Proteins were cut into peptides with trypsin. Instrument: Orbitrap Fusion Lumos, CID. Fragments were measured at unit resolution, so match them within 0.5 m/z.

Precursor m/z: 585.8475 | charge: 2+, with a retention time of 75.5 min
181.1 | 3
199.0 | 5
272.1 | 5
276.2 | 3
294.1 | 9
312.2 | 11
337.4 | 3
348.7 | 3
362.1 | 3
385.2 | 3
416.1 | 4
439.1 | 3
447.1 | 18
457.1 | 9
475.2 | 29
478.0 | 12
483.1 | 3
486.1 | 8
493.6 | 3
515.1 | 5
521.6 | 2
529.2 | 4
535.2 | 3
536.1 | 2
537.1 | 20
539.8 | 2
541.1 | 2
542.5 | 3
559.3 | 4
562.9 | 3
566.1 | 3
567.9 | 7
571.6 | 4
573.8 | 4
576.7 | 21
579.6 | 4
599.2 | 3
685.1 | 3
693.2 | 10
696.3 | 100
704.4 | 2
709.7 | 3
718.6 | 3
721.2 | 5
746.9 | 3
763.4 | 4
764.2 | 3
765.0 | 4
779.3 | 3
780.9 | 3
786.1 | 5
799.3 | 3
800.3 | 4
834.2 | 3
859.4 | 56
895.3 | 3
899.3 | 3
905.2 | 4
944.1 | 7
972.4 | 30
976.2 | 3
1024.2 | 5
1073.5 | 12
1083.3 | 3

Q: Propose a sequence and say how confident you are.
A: PTIYPLTLPR
P(correct): 99%

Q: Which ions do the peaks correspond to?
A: {"272.1": "y2", "385.2": "y3", "486.1": "y4", "599.2": "y5", "696.3": "y6", "859.4": "y7", "972.4": "y8", "1073.5": "y9", "537.1": "y9 2+", "199.0": "b2", "312.2": "b3", "475.2": "b4", "899.3": "b8", "181.1": "b2-H2O", "294.1": "b3-H2O", "457.1": "b4-H2O", "447.1": "a4", "478.0": "y8-H2O 2+ or y8-NH3 2+", "576.7": "precursor-H2O 2+"}

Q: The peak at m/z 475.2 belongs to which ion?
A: The ion observed at m/z 475.2 is b4. It represents the first 4 residues (PTIY), charge 1+.

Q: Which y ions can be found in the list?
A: y2, y3, y4, y5, y6, y7, y8 and y9.

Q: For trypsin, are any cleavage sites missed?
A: It has none.